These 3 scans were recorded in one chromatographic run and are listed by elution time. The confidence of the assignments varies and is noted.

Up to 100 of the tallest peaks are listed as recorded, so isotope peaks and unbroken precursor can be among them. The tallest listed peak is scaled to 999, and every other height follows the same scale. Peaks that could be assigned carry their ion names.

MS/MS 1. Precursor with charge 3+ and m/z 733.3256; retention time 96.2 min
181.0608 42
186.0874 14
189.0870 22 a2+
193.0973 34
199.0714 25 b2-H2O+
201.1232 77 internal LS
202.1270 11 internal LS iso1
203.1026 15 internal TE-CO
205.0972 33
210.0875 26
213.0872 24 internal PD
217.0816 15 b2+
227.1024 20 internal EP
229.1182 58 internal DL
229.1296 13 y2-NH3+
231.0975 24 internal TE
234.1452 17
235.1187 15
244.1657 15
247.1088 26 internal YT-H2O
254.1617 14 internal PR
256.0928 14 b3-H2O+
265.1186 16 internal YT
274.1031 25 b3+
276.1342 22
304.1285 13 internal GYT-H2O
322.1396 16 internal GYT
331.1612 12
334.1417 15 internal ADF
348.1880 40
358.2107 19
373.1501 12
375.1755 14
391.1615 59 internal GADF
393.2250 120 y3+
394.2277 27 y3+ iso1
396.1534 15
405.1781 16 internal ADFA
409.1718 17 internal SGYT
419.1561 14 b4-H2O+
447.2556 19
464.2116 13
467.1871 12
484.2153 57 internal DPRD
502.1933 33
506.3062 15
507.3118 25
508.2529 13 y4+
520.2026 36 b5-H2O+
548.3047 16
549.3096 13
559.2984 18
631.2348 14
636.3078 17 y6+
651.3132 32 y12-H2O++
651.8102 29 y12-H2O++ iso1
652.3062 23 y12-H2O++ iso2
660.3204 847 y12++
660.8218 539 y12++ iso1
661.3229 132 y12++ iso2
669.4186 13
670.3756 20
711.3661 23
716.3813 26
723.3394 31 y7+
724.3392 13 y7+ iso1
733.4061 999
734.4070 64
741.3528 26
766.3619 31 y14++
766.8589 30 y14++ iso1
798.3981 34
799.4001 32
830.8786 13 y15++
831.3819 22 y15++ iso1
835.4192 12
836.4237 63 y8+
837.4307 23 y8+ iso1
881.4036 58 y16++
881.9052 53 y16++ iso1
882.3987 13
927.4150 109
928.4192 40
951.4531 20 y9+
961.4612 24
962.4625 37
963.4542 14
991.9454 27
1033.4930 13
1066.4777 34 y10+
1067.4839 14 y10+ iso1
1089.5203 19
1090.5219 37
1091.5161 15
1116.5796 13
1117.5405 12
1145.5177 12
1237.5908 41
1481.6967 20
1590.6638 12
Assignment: ESGYTEPDPRDDLSGADFAR
Est. probability: 99%
Close rivals: none close
Bonds covered: 13 of 19
Protein's organism: Chlorobaculum tepidum

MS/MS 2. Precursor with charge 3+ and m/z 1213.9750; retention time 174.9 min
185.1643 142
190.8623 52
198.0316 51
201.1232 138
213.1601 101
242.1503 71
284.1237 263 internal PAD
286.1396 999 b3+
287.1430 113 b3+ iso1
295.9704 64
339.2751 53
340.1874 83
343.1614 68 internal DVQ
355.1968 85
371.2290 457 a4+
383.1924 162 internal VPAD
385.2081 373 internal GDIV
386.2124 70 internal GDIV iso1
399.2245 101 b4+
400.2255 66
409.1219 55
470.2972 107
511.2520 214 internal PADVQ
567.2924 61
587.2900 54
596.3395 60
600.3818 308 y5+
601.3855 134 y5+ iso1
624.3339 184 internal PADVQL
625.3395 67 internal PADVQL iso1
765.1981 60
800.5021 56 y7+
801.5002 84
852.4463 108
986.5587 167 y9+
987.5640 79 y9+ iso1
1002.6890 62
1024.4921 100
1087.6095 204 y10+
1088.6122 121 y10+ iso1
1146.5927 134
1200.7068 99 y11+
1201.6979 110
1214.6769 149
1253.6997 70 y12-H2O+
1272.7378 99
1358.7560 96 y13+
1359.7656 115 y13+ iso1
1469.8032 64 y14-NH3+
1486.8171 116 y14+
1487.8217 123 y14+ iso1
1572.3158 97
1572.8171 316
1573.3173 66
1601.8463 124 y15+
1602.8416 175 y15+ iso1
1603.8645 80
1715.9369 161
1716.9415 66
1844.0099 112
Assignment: IGDIVPADVQLLDGDYLQIDQSALTGESLPVTRK
Est. probability: 90%
Close rivals: none close
Bonds covered: 10 of 33
Protein's organism: Chlorobaculum tepidum

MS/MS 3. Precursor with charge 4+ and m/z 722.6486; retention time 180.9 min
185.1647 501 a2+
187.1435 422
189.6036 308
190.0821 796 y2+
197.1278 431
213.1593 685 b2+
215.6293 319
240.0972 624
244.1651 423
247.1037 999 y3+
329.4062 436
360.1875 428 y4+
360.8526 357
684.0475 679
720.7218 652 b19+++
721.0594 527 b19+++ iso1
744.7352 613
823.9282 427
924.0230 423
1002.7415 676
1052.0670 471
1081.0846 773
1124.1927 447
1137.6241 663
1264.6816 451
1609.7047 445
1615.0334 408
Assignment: VLLQHVGFRPADKEALEQQILAALGGN
Est. probability: 60%
Close rivals: none close

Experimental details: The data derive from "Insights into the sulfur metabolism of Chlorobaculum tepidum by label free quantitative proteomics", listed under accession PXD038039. Sample origin: Chlorobaculum tepidum TLS. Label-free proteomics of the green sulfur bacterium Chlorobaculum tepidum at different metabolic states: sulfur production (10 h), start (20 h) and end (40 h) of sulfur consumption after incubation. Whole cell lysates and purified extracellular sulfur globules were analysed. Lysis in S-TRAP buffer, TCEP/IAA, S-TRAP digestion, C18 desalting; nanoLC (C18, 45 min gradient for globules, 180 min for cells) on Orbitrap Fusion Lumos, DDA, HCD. Recorded for this sample: material: whole cell lysate; time: 40 hours post incubation. Proteins were subjected to digestion with trypsin. The experiment used HCD for fragmentation.